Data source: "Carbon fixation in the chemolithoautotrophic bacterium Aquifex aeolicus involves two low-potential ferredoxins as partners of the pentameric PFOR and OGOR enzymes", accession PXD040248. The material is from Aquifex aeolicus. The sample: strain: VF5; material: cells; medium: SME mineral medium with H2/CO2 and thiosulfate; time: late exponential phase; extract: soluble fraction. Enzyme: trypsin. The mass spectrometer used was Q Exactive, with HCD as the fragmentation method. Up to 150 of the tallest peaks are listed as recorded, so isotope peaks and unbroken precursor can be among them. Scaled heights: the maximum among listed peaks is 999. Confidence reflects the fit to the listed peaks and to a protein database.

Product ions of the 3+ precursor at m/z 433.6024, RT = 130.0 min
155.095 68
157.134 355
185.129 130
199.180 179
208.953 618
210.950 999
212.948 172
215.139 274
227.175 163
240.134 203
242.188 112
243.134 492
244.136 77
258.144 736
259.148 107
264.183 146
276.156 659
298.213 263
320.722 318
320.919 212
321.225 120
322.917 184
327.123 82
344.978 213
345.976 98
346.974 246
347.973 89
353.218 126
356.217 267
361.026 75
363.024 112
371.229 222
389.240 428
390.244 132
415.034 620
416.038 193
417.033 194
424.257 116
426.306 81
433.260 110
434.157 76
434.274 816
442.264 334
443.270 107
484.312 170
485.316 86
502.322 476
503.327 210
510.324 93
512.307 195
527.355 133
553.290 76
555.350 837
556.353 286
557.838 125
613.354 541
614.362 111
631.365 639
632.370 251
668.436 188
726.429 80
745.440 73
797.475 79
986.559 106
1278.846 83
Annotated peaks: 157.134 a2 | 185.129 b2 | 199.180 internal LI-CO | 215.139 internal EL-CO | 227.175 internal LI | 242.188 internal LK | 243.134 internal EL | 244.136 internal EL+i | 258.144 y2-H2O | 259.148 y2-H2O+i | 276.156 y2 | 356.217 internal ELI | 371.229 y3-H2O | 389.240 y3 | 390.244 y3+i | 424.257 b4-H2O | 442.264 b4 | 443.270 b4+i | 484.312 y4-H2O | 485.316 y4-H2O+i | 502.322 y4 | 503.327 y4+i | 527.355 a5 | 555.350 b5 | 556.353 b5+i | 557.838 y9(2+) | 613.354 y5-H2O | 614.362 y5-H2O+i | 631.365 y5 | 632.370 y5+i | 668.436 b6 | 726.429 y6-H2O | 797.475 b7
Interpretation: ALKELIELIEK (0.99)
Mods: none | Calculated monoisotopic mass: 1297.7857 Da | Mass error: -0.3 ppm | Backbone bonds with an ion: 7 of 10 | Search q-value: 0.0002 | From protein: Nucleotide sugar epimerase (nse, O67354) | Protein positions: 248-258 | Protein's organism: Aquifex aeolicus | Precursor neutral mass: 1297.785 Da | Residues whose order the peaks leave open: A1-L2, K3-E4, E10-K11